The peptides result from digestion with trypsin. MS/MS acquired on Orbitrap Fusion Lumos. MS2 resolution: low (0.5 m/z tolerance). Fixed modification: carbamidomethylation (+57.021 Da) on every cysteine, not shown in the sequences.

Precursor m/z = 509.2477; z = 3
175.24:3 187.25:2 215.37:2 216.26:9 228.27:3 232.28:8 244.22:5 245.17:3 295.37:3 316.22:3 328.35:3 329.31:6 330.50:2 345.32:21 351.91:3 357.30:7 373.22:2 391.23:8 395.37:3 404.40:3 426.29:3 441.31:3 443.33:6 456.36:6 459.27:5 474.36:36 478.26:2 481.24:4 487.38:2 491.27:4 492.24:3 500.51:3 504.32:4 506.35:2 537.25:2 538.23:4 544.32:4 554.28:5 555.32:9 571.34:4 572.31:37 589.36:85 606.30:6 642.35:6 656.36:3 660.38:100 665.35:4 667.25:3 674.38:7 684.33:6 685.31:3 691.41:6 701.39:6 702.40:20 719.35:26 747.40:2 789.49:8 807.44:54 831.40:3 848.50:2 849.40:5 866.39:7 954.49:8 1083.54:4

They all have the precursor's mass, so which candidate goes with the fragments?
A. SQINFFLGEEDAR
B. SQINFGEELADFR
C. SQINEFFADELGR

Choice C, SQINEFFADELGR. Compare the matched b and y ions: 8 for A, 5 for B and 18 for C.

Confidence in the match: almost certain
Assigned peaks: 175.24 -> y_1 | 216.26 -> b_2 | 232.28 -> y_2 | 329.31 -> b_3 | 345.32 -> y_3 | 404.40 -> y_7²⁺ | 426.29 -> b_4-NH3 | 443.33 -> b_4 | 456.36 -> y_4-H2O | 474.36 -> y_4 | 554.28 -> b_5-H2O | 555.32 -> b_5-NH3 | 571.34 -> y_5-H2O | 572.31 -> b_5 | 589.36 -> y_5 | 660.38 -> y_6 | 701.39 -> b_6-H2O | 702.40 -> b_6-NH3 | 719.35 -> b_6 | 789.49 -> y_7-H2O | 807.44 -> y_7 | 848.50 -> b_7-H2O | 866.39 -> b_7 | 954.49 -> y_8 | 1083.54 -> y_9